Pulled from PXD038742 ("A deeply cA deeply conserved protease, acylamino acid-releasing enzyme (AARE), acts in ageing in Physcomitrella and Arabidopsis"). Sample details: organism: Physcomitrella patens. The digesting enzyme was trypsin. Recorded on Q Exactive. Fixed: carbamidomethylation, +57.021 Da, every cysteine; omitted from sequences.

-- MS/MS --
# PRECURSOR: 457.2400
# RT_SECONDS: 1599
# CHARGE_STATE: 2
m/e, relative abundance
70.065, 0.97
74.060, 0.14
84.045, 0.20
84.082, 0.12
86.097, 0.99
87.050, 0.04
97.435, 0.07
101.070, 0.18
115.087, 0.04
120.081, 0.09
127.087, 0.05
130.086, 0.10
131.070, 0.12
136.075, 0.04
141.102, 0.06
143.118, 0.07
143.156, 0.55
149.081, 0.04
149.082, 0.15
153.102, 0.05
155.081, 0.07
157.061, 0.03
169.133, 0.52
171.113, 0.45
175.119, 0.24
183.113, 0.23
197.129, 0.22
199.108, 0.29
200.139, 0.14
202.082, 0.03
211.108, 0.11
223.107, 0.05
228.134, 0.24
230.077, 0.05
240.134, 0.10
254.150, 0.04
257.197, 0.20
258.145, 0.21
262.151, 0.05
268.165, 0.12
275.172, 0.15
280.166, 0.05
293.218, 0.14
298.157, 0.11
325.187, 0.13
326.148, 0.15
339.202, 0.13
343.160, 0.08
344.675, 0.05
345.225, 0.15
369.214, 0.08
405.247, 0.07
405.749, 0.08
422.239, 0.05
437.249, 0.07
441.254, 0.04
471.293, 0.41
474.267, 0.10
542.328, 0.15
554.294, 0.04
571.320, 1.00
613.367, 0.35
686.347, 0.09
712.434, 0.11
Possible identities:
* LNDPEAVR [fairly high]
PTMs: none
Calculated monoisotopic mass: 912.4665 Da
Error: -1.1 ppm
Intensity explained: 39%
Protein match: Predicted protein (LOC112280123, A9U5D1)
Residues: 283-290
Order taken from the database: L1-N2, A6-V7
Assignments: imm. P = 70.065 | imm. E-H2O = 84.045 | imm. L/I = 86.097 | y1 = 175.119 | a2 = 200.139 | b2-NH3 = 211.108 | b2 = 228.134 | b3 = 343.160 | y3 = 345.225 | y4 = 474.267 | y5-NH3 = 554.294 | y5 = 571.320 | y6 = 686.347
Apparently also in the isolation window: TPVAAPVQK [z=2] - b2 = 199.108 | y2 = 275.172 | b4 = 369.214 | y4 = 471.293 | y5 = 542.328 | y6 = 613.367 | y7 = 712.434